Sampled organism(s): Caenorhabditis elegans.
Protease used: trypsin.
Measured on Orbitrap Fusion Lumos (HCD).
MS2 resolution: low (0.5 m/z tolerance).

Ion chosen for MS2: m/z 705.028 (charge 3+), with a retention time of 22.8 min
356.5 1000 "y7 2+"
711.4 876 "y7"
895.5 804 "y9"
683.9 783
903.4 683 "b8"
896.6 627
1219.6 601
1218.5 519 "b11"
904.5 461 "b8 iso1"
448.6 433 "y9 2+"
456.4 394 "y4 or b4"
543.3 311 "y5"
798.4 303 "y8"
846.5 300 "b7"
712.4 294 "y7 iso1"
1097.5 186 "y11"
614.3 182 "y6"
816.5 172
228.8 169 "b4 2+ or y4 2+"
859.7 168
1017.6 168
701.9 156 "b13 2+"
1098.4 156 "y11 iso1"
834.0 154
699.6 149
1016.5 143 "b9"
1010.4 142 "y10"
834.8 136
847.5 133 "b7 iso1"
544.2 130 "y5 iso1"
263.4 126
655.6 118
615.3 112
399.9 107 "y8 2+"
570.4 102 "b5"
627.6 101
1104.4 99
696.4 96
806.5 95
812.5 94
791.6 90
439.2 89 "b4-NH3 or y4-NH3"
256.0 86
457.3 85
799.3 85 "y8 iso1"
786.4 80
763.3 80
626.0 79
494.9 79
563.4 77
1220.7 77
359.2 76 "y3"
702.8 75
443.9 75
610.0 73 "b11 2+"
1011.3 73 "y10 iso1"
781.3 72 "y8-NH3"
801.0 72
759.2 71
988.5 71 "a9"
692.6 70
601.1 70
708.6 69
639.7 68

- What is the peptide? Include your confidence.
  VRAENIYGISDPSPASPPSR
How sure: 99%

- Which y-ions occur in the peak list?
  y3, y5, y6, y7, y8, y9, y10 and y11.

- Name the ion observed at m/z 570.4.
  m/z 570.4 corresponds to b5, i.e. the first 5 residues (VRAEN), charge 1+.

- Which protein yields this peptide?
  Muscle M-line assembly protein unc-89 (unc-89, O01761), residues 6350 to 6369.